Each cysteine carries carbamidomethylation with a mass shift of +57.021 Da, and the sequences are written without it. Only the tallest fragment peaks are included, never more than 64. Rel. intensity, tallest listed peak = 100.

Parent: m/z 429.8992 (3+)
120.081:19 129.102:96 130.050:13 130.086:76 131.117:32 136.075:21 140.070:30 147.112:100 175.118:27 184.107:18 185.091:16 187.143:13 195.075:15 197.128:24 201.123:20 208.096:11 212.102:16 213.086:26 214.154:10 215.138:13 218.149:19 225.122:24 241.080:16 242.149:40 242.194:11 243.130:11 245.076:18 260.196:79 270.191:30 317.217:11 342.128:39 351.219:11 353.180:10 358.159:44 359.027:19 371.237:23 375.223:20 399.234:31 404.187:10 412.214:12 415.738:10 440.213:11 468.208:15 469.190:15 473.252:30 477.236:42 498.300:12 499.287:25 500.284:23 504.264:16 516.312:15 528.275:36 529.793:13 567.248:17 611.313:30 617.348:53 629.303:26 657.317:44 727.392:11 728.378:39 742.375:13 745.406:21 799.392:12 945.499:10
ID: QTLDELRDVAK, probability 99%
Mods: none; Formula: C54H94N16O20; Error: -5.6 ppm; Share of listed intensity explained: 33%; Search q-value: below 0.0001; Protein match: S1 RNA-binding domain-containing protein 1 (Srbd1, Q497V5); Position in protein: 261-271; Species: Mus musculus; Observed mass: 1286.676 Da; Order taken from the database: Q1-T2, L6-D8
Marked peaks: y(1)-H2O 129.102; y(1)-NH3 130.086; y(1) 147.112; y(2)-NH3 201.123; b(2)-H2O 212.102; b(2)-NH3 213.086; y(2) 218.149; y(3) 317.217; y(6)++ 351.219; internal-LDE 358.159; y(7)++ 415.738; b(4)-H2O 440.213; y(8)++ 473.252; b(8)-H2O++ 477.236; y(9)++ 529.793; y(8) 945.499
Looks chimeric with: RLEEELQQLK [z=3] - y(2) 260.196; b(2) 270.191; b(3) 399.234; y(4) 516.312; b(4) 528.275; b(5) 657.317

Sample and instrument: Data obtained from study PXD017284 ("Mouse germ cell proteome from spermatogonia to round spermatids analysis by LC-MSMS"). The sample under study is from Mus musculus. Sample details: material: male germ cells; fraction: fraction 1. The sample was digested using trypsin. How were the spectra acquired? On Q Exactive HF, using HCD.